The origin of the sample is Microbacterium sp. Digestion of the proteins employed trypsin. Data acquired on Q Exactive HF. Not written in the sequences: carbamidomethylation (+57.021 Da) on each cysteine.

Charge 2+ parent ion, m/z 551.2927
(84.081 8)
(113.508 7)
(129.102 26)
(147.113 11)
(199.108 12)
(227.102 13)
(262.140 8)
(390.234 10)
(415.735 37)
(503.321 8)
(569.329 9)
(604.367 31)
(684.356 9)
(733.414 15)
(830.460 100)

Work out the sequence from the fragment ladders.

Precursor at m/z 551.2927 and 2+, hence neutral mass 1100.571 Da.

We read the y series from the C-terminus, starting from water plus a proton (19.018):
y1 147.113: +128.095 = K
y2 262.140: +115.027 = D
y3 390.234: +128.094 = K
y4 503.321: +113.087 = L/I
y5 604.367: +101.046 = T
y6 733.414: +129.047 = E
y7 830.460: +97.046 = P
Final y -> MH+: 271.12 = possibly D + R (order not shown)

The steps fix [271.12 Da]PETLKDK, where a mass stands for residues that they leave open. Mass does not tell L from I, so L stands for either.

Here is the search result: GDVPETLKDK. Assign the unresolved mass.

Gap 271.12 -> GDV (271.117)
Peptide mass: 1100.571 Da (calculated).

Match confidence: 0.99
Annotated peaks: 84.08 -> imm(K-NH3) | 129.10 -> y(1)-H2O | 147.11 -> y(1) | 199.11 -> internal PE-CO | 227.10 -> internal PE | 262.14 -> y(2) | 390.23 -> y(3) | 415.74 -> y(7) 2+ | 503.32 -> y(4) | 569.33 -> internal PETLK | 604.37 -> y(5) | 684.36 -> internal PETLKD | 733.41 -> y(6) | 830.46 -> y(7)